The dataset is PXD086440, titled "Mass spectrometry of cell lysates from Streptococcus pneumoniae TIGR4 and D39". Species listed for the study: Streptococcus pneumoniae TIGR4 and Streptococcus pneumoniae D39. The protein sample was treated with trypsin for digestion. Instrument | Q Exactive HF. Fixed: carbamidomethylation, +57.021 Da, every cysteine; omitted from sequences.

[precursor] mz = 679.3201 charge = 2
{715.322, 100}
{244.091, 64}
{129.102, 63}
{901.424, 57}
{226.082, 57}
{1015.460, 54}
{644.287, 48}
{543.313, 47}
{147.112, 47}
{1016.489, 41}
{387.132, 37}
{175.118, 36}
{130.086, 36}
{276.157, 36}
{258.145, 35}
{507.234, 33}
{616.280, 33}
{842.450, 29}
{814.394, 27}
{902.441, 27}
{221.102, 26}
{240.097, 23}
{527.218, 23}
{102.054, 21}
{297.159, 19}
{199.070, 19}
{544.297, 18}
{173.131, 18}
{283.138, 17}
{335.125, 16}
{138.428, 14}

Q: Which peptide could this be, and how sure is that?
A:
* ENVNSVAHCATR [99%]

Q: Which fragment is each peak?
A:
- y6, 715.32
- b2, 244.09
- y8, 901.42
- b2-18, 226.08
- y9, 1015.46
- y5, 644.29
- y1, 175.12
- internal SVA, 258.15
- y4, 507.23
- y7, 814.39
- a1, 102.05

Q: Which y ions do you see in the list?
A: y1, y4, y5, y6, y7, y8 and y9.

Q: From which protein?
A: PTS system sucrose-specific EIIBCA component (SPD_1532, A0A0H2ZRJ4, Streptococcus pneumoniae), residues 18 to 29.